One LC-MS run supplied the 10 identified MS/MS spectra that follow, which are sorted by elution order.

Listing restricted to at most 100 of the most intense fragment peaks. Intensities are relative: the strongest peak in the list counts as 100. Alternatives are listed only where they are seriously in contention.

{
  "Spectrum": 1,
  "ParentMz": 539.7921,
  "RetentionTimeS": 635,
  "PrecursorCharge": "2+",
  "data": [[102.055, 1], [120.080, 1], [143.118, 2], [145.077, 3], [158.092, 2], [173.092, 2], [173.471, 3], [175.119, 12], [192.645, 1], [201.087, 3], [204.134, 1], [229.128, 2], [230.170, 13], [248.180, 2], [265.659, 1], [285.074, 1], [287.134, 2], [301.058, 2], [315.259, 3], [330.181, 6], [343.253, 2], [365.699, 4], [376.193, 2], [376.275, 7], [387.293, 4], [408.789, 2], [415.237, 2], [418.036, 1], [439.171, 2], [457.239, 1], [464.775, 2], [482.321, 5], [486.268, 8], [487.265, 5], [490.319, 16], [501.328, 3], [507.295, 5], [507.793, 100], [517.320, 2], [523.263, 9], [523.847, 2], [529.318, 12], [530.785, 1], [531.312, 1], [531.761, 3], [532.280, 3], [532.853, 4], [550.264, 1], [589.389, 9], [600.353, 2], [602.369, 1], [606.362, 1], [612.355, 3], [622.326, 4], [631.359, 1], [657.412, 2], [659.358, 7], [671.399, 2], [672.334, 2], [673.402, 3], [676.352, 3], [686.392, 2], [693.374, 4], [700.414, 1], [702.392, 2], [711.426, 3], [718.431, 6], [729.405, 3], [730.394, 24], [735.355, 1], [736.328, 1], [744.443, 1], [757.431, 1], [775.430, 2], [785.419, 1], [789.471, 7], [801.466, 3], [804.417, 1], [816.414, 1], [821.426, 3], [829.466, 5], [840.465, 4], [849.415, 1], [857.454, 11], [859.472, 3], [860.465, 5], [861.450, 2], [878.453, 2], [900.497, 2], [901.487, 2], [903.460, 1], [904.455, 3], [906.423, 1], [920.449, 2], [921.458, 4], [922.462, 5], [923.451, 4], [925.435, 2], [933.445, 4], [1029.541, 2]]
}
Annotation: 102.055 (Imm-E) | 158.092 (y1-NH3) | 175.119 (y1) | 230.170 (tag ion) | 287.134 (y2-NH3) | 315.259 (a1) | 343.253 (b1) | 486.268 (y4-CH4SO) | 501.328 (a3) | 507.793 (p-CH4SO 2+) | 529.318 (b3) | 530.785 (p-H2O 2+) | 550.264 (y4) | 612.355 (b4-CH4SO) | 672.334 (y6-CH4SO) | 676.352 (b4) | 711.426 (b5-CH4SO) | 736.328 (y6) | 775.430 (b5) | 840.465 (b6-CH4SO) | 904.455 (b6)
Candidates, best first:
- (tmt)-IADM(ox)VER	90%
Molecular formula: C42[13C]4H80N11[15N]O15S; Calculated mass: 1077.5691 Da; Observed mass: 1077.570 Da

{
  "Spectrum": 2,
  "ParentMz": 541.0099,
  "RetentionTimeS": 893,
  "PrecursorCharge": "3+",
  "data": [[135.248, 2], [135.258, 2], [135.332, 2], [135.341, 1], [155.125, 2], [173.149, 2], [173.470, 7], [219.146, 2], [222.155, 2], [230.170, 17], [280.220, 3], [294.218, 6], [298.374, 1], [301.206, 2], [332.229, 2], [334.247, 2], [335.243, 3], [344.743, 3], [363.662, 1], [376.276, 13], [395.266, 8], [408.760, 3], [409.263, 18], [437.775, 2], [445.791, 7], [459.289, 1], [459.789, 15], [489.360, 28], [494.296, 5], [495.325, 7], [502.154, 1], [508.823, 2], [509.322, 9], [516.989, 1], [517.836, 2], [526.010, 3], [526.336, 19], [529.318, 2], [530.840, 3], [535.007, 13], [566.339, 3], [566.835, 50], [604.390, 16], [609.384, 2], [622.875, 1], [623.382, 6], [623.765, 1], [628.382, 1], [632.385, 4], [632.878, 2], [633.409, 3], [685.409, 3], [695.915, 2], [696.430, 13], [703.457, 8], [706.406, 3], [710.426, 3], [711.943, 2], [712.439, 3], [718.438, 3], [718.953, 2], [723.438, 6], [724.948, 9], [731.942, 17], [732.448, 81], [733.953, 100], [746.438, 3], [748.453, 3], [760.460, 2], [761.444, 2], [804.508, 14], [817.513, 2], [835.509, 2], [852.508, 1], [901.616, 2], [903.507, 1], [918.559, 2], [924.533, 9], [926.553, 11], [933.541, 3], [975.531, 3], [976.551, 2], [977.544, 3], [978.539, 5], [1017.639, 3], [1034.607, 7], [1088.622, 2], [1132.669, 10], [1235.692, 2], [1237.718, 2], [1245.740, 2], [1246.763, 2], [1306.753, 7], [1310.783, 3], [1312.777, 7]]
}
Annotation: 230.170 (tag ion) | 294.218 (b1 2+) | 344.743 (b2 2+) | 376.276 (y1) | 409.263 (b3 2+) | 459.789 (b4 2+) | 489.360 (y2) | 509.322 (b5 2+) | 535.007 (p-H2O 3+) | 566.835 (b6 2+) | 604.390 (y3) | 623.382 (b7 2+) | 703.457 (y4) | 804.508 (y5) | 817.513 (b3) | 918.559 (b4) | 933.541 (y6) | 1017.639 (b5) | 1034.607 (y7) | 1132.669 (b6) | 1245.740 (b7)
Candidates, best first:
- (tmt)-K(tmt)TETVDIK(tmt)	99%
Molecular formula: C64[13C]12H132N13[15N]3O21; Calculated mass: 1620.0067 Da; Observed mass: 1620.008 Da

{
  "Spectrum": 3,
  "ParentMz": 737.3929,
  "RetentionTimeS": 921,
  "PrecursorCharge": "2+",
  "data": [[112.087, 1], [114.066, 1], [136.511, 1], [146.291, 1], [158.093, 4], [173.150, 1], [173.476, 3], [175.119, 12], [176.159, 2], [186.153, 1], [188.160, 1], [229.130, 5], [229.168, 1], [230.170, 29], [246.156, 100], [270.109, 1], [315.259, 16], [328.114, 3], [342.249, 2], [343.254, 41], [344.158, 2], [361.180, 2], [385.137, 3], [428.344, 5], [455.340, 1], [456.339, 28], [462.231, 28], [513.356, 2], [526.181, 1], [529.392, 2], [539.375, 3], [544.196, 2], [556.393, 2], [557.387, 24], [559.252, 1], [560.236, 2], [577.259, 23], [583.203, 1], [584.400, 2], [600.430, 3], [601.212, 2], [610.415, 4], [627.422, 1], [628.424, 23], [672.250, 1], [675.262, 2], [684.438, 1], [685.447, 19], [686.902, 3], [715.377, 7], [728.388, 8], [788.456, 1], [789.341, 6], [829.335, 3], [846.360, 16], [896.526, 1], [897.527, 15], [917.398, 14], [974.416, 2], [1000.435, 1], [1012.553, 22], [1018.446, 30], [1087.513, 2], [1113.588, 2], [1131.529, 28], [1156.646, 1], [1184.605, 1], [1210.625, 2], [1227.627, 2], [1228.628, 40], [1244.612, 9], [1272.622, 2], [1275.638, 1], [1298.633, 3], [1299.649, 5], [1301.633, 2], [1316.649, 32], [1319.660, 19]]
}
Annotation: 112.087 (Imm-R-NH3) | 158.093 (y1-NH3) | 175.119 (y1) | 229.130 (y2-NH3) | 230.170 (tag ion) | 246.156 (y2) | 270.109 (internal GPD) | 315.259 (a1) | 328.114 (internal PDD) | 343.254 (b1) | 344.158 (y3-NH3) | 361.180 (y3) | 385.137 (internal GPDD) | 428.344 (a2) | 456.339 (b2) | 462.231 (y4) | 529.392 (a3) | 539.375 (b3-H2O) | 557.387 (b3) | 559.252 (y5-H2O) | 560.236 (y5-NH3) | 577.259 (y5) | 600.430 (a4) | 610.415 (b4-H2O) | 628.424 (b4) | 675.262 (y6-NH3) | 685.447 (b5) | 728.388 (p-H2O 2+) | 789.341 (y7) | 829.335 (y8-NH3) | 846.360 (y8) | 897.527 (b7) | 917.398 (y9) | 1000.435 (y10-H2O) | 1012.553 (b8) | 1018.446 (y10) | 1131.529 (y11) | 1210.625 (b10-H2O) | 1228.628 (b10)
Candidates, best first:
- (tmt)-LITAGPDDTDAR	99%
Molecular formula: C59[13C]4H105N16[15N]O23; Calculated mass: 1472.7674 Da; Observed mass: 1472.771 Da

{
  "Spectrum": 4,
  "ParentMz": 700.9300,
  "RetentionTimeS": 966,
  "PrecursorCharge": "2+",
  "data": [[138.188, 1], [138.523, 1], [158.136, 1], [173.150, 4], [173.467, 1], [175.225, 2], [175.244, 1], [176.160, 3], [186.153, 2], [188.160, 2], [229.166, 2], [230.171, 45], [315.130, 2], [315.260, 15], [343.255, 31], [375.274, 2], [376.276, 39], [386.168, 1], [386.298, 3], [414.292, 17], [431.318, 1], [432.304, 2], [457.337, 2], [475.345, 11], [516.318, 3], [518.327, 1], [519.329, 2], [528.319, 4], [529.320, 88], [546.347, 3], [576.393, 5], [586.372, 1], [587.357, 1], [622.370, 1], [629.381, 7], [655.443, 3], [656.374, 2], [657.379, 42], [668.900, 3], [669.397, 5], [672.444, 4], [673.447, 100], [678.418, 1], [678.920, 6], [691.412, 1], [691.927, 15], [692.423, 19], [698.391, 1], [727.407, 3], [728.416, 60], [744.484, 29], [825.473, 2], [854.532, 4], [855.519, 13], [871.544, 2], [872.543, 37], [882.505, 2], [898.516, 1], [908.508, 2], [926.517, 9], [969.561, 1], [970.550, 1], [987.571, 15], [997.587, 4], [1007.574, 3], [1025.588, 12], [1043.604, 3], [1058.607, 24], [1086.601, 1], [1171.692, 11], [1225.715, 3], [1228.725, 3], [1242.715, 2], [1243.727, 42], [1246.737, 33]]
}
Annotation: 230.171 (tag ion) | 315.130 (internal ADQ) | 315.260 (a1) | 343.255 (b1) | 376.276 (y1) | 386.168 (internal ADQA) | 386.298 (a2) | 414.292 (b2) | 457.337 (y2-H2O) | 475.345 (y2) | 529.320 (b3) | 576.393 (y3) | 629.381 (a4) | 657.379 (b4) | 673.447 (y4) | 691.927 (p-H2O 2+) | 692.423 (p-NH3 2+) | 728.416 (b5) | 744.484 (y5) | 825.473 (b6) | 854.532 (y6-H2O) | 855.519 (y6-NH3) | 872.543 (y6) | 908.508 (b7-H2O) | 926.517 (b7) | 969.561 (y7-H2O) | 970.550 (y7-NH3) | 987.571 (y7) | 997.587 (a8) | 1007.574 (b8-H2O) | 1025.588 (b8) | 1058.607 (y8)
Candidates, best first:
- (tmt)-LADQAPTVK(tmt)	99%
Molecular formula: C57[13C]8H111N13[15N]2O18; Calculated mass: 1399.8441 Da; Observed mass: 1399.845 Da

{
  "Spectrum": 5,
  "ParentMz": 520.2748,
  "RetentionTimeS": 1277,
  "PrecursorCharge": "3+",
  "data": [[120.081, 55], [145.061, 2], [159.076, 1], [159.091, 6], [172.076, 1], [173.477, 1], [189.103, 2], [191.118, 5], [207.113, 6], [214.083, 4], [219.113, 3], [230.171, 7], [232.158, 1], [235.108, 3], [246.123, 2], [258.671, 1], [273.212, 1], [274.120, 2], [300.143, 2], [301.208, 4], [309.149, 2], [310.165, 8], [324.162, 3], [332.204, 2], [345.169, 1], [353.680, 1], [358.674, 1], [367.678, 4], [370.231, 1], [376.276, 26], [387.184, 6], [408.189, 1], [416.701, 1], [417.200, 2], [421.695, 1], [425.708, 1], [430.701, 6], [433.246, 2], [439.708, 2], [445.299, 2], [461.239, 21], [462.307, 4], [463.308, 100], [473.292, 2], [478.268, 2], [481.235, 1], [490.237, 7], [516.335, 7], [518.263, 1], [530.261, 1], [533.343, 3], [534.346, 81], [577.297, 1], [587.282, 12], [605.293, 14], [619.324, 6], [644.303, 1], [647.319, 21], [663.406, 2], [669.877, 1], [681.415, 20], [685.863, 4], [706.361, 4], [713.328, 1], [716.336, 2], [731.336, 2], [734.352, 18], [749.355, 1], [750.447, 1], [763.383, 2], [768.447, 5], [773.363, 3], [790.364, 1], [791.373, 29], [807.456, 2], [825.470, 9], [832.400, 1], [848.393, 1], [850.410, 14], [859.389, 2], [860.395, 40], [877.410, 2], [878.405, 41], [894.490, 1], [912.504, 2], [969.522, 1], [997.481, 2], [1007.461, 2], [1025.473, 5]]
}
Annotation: 120.081 (Imm-F) | 145.061 (internal SG) | 159.076 (internal AS) | 159.091 (Imm-W) | 191.118 (internal FA-CO) | 207.113 (internal SF-CO) | 219.113 (internal FA) | 230.171 (tag ion) | 232.158 (y2 2+) | 235.108 (internal SF) | 246.123 (internal WS-CO) | 258.671 (y3-H2O 2+) | 273.212 (a1) | 274.120 (internal WS) | 301.208 (b1) | 332.204 (y4-H2O 2+) | 376.276 (y1) | 433.246 (a2) | 445.299 (y2-H2O) | 461.239 (b2) | 463.308 (y2) | 516.335 (y3-H2O) | 534.346 (y3) | 619.324 (a3) | 647.319 (b3) | 663.406 (y4-H2O) | 681.415 (y4) | 706.361 (a4) | 716.336 (b4-H2O) | 734.352 (b4) | 768.447 (y5) | 773.363 (b5-H2O) | 791.373 (b5) | 807.456 (y6-H2O) | 825.470 (y6) | 850.410 (a6) | 860.395 (b6-H2O) | 878.405 (b6) | 894.490 (y7-H2O) | 912.504 (y7) | 997.481 (a7) | 1007.461 (b7-H2O) | 1025.473 (b7)
Candidates, best first:
- (tmt)-AC(cam)WSGSFASK(tmt)	99%
Molecular formula: C64[13C]8H109N15[15N]2O19S; Calculated mass: 1557.8015 Da; Observed mass: 1557.803 Da

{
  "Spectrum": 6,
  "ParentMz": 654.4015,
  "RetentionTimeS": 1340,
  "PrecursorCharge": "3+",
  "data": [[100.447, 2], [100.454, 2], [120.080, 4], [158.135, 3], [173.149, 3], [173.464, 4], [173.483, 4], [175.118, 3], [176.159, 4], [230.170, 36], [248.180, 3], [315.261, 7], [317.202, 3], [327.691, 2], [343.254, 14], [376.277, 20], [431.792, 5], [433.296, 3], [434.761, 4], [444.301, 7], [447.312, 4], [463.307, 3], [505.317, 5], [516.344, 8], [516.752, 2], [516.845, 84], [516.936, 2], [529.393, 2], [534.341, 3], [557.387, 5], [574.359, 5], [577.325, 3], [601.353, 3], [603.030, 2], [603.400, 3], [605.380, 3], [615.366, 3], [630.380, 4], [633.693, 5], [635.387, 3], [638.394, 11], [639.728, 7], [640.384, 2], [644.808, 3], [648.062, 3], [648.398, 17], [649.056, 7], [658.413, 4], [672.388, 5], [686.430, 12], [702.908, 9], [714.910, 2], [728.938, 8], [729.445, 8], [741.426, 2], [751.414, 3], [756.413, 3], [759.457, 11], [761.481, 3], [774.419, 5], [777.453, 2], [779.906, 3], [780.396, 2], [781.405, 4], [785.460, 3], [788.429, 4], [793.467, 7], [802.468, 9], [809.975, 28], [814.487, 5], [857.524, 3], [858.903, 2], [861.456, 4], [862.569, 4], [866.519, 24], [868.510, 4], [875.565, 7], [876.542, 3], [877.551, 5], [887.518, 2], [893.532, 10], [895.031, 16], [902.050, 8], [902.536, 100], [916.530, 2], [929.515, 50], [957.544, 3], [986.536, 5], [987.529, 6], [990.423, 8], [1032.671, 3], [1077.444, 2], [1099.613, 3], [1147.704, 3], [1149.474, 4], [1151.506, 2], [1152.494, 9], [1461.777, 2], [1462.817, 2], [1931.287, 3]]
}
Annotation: 230.170 (tag ion) | 315.261 (a1) | 343.254 (b1) | 376.277 (y1) | 431.792 (y3 2+) | 444.301 (b2) | 505.317 (y2) | 516.845 (y5 2+) | 529.393 (a3) | 557.387 (b3) | 574.359 (y6 2+) | 638.394 (y7 2+) | 648.398 (p-H2O 3+) | 686.430 (b4) | 702.908 (y8 2+) | 728.938 (b9 2+) | 729.445 (b9 2+ isotope) | 759.457 (y9 2+) | 793.467 (b10 2+) | 809.975 (y10 2+) | 814.487 (b5) | 862.569 (y3) | 929.515 (b6) | 986.536 (b7) | 1032.671 (y5) | 1099.613 (b8) | 1147.704 (y6)
Candidates, best first:
- (tmt)-LTLEQDGLK(tmt)EK(tmt)	99%
Molecular formula: C79[13C]12H156N17[15N]3O26; Calculated mass: 1960.1813 Da; Observed mass: 1960.183 Da

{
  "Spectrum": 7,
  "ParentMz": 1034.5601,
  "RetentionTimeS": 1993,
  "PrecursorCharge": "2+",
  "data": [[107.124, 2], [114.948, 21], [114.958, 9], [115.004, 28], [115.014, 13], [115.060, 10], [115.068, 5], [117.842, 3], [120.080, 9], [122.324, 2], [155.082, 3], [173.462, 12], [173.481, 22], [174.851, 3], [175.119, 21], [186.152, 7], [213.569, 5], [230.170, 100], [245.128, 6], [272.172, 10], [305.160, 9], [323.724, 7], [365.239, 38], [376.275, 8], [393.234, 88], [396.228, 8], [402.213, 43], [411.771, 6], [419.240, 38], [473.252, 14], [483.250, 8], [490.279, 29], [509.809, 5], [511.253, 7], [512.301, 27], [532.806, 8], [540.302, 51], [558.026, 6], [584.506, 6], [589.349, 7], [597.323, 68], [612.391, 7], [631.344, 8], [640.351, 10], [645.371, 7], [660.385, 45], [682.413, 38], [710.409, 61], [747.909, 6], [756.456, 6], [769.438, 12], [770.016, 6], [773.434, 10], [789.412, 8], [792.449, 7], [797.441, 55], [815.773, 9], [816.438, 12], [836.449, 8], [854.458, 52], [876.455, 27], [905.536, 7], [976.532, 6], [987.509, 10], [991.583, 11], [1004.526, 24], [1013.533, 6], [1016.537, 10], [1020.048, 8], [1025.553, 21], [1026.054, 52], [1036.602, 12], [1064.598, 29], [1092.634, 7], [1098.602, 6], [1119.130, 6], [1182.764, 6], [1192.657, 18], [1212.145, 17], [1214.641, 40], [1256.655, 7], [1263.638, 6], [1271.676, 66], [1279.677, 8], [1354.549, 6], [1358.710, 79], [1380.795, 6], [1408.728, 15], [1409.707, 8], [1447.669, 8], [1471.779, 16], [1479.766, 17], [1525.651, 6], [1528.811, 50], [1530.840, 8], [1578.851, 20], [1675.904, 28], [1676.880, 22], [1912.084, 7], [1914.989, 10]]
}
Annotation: 120.080 (Imm-F) | 155.082 (internal GP) | 175.119 (y1) | 230.170 (tag ion) | 245.128 (internal PF) | 305.160 (y2-NH3) | 365.239 (a1) | 393.234 (b1) | 402.213 (y3-NH3) | 419.240 (y3) | 473.252 (y4-NH3) | 490.279 (y4) | 512.301 (a2) | 540.302 (b2) | 589.349 (y5) | 597.323 (b3) | 660.385 (y6) | 682.413 (a4) | 710.409 (b4) | 797.441 (b5) | 836.449 (b6-H2O) | 854.458 (b6) | 876.455 (y8) | 1004.526 (y9) | 1025.553 (p-H2O 2+) | 1026.054 (p-NH3 2+) | 1036.602 (a8) | 1064.598 (b8) | 1192.657 (b9) | 1214.641 (y11) | 1271.676 (y12) | 1279.677 (b10) | 1358.710 (y13) | 1408.728 (b11) | 1471.779 (y14) | 1479.766 (b12) | 1528.811 (y15) | 1578.851 (b13) | 1675.904 (y16)
Candidates, best first:
- (tmt)-YFGLSGPLQSEAVAPFR	99%
Molecular formula: C94[13C]4H147N22[15N]O26; Calculated mass: 2067.0992 Da; Observed mass: 2067.106 Da

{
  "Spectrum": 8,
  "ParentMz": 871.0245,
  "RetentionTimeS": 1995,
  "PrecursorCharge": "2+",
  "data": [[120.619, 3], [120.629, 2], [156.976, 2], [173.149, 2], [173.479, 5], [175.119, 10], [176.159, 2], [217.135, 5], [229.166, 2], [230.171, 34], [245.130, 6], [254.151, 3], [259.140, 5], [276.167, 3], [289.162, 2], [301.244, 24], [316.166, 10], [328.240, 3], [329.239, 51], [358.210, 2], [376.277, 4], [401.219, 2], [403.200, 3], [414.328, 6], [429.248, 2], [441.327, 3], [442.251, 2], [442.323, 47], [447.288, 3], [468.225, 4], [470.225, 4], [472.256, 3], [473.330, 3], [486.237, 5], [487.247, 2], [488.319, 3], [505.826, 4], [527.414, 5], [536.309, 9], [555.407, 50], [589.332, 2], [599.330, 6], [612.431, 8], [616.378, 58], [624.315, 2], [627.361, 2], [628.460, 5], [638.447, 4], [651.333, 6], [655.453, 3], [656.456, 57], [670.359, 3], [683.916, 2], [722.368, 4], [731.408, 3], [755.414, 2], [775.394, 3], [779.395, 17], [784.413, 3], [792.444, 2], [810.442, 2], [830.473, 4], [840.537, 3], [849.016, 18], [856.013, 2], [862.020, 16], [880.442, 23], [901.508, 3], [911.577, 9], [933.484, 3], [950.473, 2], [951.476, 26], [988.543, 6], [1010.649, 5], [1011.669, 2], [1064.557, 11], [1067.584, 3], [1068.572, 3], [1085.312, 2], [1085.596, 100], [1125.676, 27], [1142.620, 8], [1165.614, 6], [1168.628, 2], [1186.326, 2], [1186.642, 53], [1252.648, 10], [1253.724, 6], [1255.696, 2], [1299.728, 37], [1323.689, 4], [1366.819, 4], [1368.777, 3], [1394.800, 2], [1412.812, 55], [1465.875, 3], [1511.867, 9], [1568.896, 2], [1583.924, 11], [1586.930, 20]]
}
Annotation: 175.119 (y1) | 230.171 (tag ion) | 259.140 (y2-NH3) | 276.167 (y2) | 301.244 (a1) | 329.239 (b1) | 358.210 (y3-NH3) | 414.328 (a2) | 442.251 (y8-H2O 2+) | 442.323 (b2) | 470.225 (internal PSAVD) | 488.319 (y4) | 527.414 (a3) | 555.407 (b3) | 616.378 (y5) | 628.460 (a4) | 638.447 (b4-H2O) | 656.456 (b4) | 731.408 (y6) | 830.473 (y7) | 840.537 (b6) | 862.020 (p-H2O 2+) | 901.508 (y8) | 911.577 (b7) | 988.543 (y9) | 1010.649 (b8) | 1067.584 (y10-H2O) | 1068.572 (y10-NH3) | 1085.596 (y10) | 1125.676 (b9) | 1168.628 (y11-H2O) | 1186.642 (y11) | 1253.724 (b10) | 1299.728 (y12) | 1366.819 (b11) | 1394.800 (y13-H2O) | 1412.812 (y13) | 1465.875 (b12)
Candidates, best first:
- (tmt)-VLLTPSAVDQLVTR	99%
Molecular formula: C75[13C]4H138N19[15N]O23; Calculated mass: 1740.0348 Da; Observed mass: 1740.034 Da

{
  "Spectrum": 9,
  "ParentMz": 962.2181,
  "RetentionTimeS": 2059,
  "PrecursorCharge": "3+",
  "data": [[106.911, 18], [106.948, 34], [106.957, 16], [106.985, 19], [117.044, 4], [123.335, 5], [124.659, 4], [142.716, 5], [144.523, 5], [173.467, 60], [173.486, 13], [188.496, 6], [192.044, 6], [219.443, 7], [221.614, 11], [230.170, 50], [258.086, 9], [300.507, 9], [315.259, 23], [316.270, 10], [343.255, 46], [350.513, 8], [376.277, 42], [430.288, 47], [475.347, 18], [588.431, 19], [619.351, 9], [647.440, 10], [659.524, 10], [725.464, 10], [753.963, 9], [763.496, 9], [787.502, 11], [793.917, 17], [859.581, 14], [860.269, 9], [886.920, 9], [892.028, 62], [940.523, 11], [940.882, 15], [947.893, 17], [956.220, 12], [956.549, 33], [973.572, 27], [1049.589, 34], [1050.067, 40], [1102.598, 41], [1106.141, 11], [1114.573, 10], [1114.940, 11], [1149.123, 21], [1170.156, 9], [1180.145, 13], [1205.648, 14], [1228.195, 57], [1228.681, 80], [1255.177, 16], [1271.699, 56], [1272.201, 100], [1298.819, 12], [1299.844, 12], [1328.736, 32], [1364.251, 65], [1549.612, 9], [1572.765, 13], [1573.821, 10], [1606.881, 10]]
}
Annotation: 230.170 (tag ion) | 315.259 (a1) | 343.255 (b1) | 376.277 (y1) | 430.288 (b2) | 475.347 (y2) | 588.431 (y3) | 763.496 (y12 2+) | 787.502 (b5) | 793.917 (b12 2+) | 859.581 (y6) | 892.028 (y14 2+) | 956.220 (p-H2O 3+) | 956.549 (y15 2+) | 973.572 (b7) | 1049.589 (y17 2+) | 1102.598 (b8) | 1106.141 (y18 2+) | 1149.123 (b19 2+) | 1205.648 (b20 2+) | 1228.195 (y20 2+) | 1255.177 (b21 2+) | 1271.699 (y21 2+) | 1272.201 (y21 2+ isotope) | 1298.819 (y10)
Candidates, best first:
- (tmt)-ISPFLGEEPC(cam)ARPTQISALLVK(tmt)	99%
Molecular formula: C125[13C]8H220N30[15N]2O36S; Calculated mass: 2883.6298 Da; Observed mass: 2883.632 Da

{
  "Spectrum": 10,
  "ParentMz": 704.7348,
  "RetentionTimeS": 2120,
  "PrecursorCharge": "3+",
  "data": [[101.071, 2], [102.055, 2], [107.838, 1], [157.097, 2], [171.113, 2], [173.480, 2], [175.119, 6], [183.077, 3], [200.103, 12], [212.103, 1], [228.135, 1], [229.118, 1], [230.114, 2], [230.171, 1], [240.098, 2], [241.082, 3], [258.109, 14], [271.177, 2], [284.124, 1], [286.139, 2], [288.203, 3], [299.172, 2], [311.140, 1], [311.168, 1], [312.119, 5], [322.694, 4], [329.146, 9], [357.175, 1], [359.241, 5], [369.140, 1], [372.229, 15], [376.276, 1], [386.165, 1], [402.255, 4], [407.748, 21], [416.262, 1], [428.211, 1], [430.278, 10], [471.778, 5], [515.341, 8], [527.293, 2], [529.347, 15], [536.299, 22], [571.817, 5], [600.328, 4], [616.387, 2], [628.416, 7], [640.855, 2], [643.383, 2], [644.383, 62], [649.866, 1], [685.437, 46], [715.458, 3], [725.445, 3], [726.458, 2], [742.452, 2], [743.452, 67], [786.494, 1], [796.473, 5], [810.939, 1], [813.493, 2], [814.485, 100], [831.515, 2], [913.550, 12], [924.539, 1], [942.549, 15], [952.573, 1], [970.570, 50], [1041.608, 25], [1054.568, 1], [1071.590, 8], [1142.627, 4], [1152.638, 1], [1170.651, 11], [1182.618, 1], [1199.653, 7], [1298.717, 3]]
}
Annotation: 101.071 (Imm-Q) | 102.055 (Imm-E) | 157.097 (internal GV) | 171.113 (internal VA) | 175.119 (y1) | 200.103 (internal AQ) | 228.135 (internal AGV) | 229.118 (internal EV) | 230.114 (internal QE-CO) | 230.171 (tag ion) | 240.098 (internal QE-H2O) | 258.109 (internal QE) | 271.177 (y2-NH3) | 286.139 (internal GVE) | 288.203 (y2) | 299.172 (internal VAQ) | 329.146 (internal AQE) | 357.175 (internal EAGV) | 359.241 (y3) | 386.165 (internal QEAG) | 402.255 (b2) | 407.748 (y8 2+) | 430.278 (y4) | 515.341 (b3) | 529.347 (y5) | 616.387 (a4) | 628.416 (y6) | 640.855 (y13-H2O 2+) | 644.383 (b4) | 685.437 (y7) | 715.458 (a5) | 725.445 (b5-H2O) | 743.452 (b5) | 786.494 (a6) | 796.473 (b6-H2O) | 814.485 (b6) | 913.550 (y9) | 924.539 (b7-H2O) | 942.549 (b7) | 970.570 (y10) | 1041.608 (y11) | 1054.568 (b8-NH3) | 1071.590 (b8) | 1142.627 (b9) | 1152.638 (y12-H2O) | 1170.651 (y12) | 1182.618 (b10-NH3) | 1199.653 (b10) | 1298.717 (b11)
Candidates, best first:
- (tmt)-TALEVAQEAGVEGVVAALR	99%
Molecular formula: C89[13C]4H159N24[15N]O30; Calculated mass: 2111.1789 Da; Observed mass: 2111.183 Da

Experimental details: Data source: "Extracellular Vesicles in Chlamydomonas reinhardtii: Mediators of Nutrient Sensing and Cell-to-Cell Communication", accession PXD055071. Organism(s): Chlamydomonas reinhardtii. Experimental condition: material: extracellular vesicles from culture medium. Proteolysis was carried out with trypsin. Instrument and fragmentation method: Orbitrap Fusion, HCD.